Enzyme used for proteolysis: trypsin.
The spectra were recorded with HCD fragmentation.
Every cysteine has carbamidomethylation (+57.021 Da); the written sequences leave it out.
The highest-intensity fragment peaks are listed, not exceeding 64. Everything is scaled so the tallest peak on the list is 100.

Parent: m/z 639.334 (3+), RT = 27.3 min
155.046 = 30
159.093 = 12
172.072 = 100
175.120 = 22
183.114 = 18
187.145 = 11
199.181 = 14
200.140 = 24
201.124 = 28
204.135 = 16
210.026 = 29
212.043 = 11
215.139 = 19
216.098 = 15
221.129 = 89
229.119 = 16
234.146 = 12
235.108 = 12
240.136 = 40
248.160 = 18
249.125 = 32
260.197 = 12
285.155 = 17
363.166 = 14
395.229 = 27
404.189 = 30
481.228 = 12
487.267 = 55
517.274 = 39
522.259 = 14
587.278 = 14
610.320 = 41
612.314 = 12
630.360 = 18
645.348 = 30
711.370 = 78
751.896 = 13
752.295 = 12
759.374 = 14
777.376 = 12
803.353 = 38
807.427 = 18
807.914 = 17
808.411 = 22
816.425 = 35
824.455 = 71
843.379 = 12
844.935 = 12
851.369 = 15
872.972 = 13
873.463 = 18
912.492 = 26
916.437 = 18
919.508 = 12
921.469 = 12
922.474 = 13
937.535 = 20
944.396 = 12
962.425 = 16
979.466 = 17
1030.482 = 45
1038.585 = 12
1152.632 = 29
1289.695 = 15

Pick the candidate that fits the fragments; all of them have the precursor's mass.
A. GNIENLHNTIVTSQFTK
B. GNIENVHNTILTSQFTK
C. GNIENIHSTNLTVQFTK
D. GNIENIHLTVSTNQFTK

B = GNIENVHNTILTSQFTK. b and y ions matched: 9 for A, 16 for B, 7 for C and 7 for D.

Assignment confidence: 99%
Marked peaks:
b2	172.072
int FT-CO	221.129
y6	711.370
y7	824.455
y5	610.320
y14 2+	816.425
int FT	249.125
y11 2+	645.348
b2-NH3	155.046
y10	1152.632
y3	395.229
y14-NH3 2+ 13C	808.411
y8	937.535
int TI	215.139
y7-NH3	807.427
y2	248.160
b9	979.466
y14-NH3 2+	807.914
b3	285.155
b9-NH3	962.425
int NT	216.098
y11	1289.695
int SQF	363.166
y13 2+	751.896
y15 2+	872.972
y16-NH3 2+	921.469
y9	1038.585
b9-H2O 2+	481.228
int TI-CO	187.145